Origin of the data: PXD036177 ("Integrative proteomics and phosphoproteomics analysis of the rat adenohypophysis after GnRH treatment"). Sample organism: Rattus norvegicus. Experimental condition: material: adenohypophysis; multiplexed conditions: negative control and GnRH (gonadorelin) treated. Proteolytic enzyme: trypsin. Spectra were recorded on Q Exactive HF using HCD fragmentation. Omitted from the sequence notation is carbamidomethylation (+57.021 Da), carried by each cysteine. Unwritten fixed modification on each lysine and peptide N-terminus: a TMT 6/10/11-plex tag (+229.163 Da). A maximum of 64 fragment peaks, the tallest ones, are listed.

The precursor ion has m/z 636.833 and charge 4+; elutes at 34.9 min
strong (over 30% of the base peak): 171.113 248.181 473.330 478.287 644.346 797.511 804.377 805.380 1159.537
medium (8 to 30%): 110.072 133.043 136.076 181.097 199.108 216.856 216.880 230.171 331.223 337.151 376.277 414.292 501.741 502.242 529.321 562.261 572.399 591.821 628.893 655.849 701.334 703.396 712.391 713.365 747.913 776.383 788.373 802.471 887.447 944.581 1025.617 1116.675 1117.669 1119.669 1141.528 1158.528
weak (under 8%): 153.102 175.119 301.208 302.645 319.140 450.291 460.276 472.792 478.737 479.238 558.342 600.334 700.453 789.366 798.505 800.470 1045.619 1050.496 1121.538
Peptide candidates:
- AISGHTGTIDQLAYVSPHEYR (high, 99%)
PTMs: only the fixed ones
Elemental formula: C110[13C]4H175N30[15N]O35
Calculated mass: 2543.2971 Da
Bonds covered: 12 of 20
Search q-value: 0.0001
Residues the ladder does not order: S3-G4, H5-D10, H18-Y20
Ion assignments: imm. H = 110.072, imm. Y = 136.076, y1 = 175.119, tag ion = 230.171, b1 = 301.208, y4++ = 302.645, b2 = 414.292, a3 = 473.330, b4 = 558.342, b10++ = 591.821, b11++ = 655.849, y5 = 701.334, b12-H2O++ = 703.396, b12++ = 712.391, b13++ = 747.913, y6 = 788.373, y7 = 887.447, y8 = 1050.496, y9 = 1121.538